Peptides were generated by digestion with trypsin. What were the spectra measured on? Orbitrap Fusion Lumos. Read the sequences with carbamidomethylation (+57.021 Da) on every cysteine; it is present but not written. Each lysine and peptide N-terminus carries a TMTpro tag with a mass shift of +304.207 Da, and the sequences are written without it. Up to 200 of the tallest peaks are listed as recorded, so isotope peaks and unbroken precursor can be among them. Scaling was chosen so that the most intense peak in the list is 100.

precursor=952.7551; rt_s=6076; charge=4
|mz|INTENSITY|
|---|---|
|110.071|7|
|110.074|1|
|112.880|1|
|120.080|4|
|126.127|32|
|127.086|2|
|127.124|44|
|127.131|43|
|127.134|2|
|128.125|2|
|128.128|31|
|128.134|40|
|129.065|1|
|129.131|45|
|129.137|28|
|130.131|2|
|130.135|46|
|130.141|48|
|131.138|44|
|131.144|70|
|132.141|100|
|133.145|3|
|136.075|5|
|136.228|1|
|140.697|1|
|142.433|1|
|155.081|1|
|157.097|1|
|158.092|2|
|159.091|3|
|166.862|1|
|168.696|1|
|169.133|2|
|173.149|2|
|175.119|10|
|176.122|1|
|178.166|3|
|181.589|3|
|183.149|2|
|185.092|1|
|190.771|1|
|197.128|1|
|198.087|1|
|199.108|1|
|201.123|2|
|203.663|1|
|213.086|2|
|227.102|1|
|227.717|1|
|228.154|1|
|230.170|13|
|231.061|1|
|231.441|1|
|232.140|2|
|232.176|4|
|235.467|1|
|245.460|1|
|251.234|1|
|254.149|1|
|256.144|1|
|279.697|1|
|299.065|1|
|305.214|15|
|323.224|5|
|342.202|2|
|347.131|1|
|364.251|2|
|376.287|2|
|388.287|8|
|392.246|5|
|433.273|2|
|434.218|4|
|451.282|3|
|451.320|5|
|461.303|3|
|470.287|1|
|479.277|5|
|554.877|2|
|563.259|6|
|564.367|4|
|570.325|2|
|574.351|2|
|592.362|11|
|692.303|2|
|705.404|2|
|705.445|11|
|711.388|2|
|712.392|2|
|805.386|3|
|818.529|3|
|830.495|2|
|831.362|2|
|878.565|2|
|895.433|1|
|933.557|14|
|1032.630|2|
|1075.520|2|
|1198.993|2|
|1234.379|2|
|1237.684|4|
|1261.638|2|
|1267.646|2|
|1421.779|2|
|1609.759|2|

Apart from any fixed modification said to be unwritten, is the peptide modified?
Yes, specifically oxidation on M16.

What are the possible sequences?
SSILLDVKPWDDETDM[Oxidation]TKLEECVR (prob. 98%)

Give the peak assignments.
175.119 (y_1), 434.218 (y_3), 563.259 (y_4), 692.303 (y_5), 805.386 (y_6), 1237.684 (y_7), 392.246 (b_1), 479.277 (b_2), 592.362 (b_3), 705.445 (b_4), 818.529 (b_5), 933.557 (b_6), 1032.630 (b_7), 158.092 (y_1-NH3), 1421.779 (y_9-CH4SO), 574.351 (b_3-H2O), 364.251 (a_1), 451.282 (a_2), 564.367 (a_3), 342.202 (int(LLD)), 159.091 (imm. W), 305.214 (cleaved tag), 126.127 (reporter), 127.124 (reporter), 127.131 (reporter), 127.134 (reporter), 128.125 (reporter), 128.128 (reporter), 128.134 (reporter), 129.131 (reporter), 129.137 (reporter), 130.131 (reporter), 130.135 (reporter), 130.141 (reporter), 131.138 (reporter), 131.144 (reporter), 132.141 (reporter), 133.145 (reporter), 176.122 (y_1 13C)

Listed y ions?
y1, y3, y4, y5, y6 and y7.

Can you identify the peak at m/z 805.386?
m/z 805.386 is due to y_6, that is, the last 6 residues (LEECVR), charge 1+.